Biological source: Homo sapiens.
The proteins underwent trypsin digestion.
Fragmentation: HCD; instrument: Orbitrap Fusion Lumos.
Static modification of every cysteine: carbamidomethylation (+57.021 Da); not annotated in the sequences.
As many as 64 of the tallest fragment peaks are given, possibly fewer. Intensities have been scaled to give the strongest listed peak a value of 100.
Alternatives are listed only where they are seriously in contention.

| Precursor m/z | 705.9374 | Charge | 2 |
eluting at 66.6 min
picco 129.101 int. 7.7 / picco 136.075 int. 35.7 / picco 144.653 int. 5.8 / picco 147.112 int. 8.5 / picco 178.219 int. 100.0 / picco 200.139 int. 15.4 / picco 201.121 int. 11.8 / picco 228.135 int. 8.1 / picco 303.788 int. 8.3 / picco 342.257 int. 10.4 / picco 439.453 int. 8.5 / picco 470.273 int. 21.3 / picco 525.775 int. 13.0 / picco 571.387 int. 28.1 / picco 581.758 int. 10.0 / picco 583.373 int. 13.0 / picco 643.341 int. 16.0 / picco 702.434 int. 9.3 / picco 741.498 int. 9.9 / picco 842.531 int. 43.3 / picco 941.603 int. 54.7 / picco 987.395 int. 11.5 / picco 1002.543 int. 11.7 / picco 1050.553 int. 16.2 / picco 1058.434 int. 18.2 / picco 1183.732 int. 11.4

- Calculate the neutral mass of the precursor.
  It is 1409.860 Da, since (m/z − 1.00728) × 2 gives that value.

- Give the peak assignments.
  {"147.112": "y1 +K", "571.387": "y5", "741.498": "y7 +AV", "842.531": "y8 +T", "941.603": "y9 +V", "1183.732": "y10 +K(+114.04)", "228.135": "b2 +NL", "470.273": "b3 +K(+114.04)", "129.101": "y1-H2O", "583.373": "y10-H2O++", "200.139": "a2"}

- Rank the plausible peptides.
  1. NLK(+114.04)VTAVPTLLK	very strong

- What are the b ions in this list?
  b2 and b3.

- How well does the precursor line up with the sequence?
  A theoretical m/z of 705.9376 puts the error at -0.2 ppm.

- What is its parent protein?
  Thioredoxin domain-containing protein 17 (TXNDC17, Q9BRA2), residues 87 to 98.

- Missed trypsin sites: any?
  No, none.